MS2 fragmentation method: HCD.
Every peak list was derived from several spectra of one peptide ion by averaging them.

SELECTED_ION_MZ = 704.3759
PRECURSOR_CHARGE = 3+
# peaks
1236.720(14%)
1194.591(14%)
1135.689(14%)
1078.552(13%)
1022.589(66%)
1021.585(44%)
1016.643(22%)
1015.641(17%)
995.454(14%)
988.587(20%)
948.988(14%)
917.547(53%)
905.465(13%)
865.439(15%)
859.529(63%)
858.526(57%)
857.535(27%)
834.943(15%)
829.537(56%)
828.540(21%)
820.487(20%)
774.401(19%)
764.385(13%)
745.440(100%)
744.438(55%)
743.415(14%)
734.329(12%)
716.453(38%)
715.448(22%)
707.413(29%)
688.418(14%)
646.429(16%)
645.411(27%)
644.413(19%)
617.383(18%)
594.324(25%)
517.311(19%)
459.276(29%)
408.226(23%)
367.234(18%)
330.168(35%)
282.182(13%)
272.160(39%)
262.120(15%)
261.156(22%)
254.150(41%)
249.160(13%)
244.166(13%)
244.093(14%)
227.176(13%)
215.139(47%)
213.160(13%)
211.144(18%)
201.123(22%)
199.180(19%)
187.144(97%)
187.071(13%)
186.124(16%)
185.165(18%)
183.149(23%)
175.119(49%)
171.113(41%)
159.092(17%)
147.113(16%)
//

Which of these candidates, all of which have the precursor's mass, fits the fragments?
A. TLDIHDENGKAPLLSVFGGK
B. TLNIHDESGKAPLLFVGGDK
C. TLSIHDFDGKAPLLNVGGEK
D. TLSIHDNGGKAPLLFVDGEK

A (TLDIHDENGKAPLLSVFGGK).

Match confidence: near certain, 99%
Fragment matches: y(1) (147.113), y(3) (261.156), y(4) (408.226), y(5) 2+ (254.150), y(6) (594.324), y(7) (707.413), y(8) (820.487), y(9) (917.547), y(9) 2+ (459.276), y(10) (988.587), y(16) 2+ (834.943), y(18) 2+ (948.988), b(2) (215.139), b(3) (330.168), b(9) (995.454), b(11) (1194.591), y(2)-H2O (186.124), a(2) (187.144), int FGG (262.120), int APL (282.182)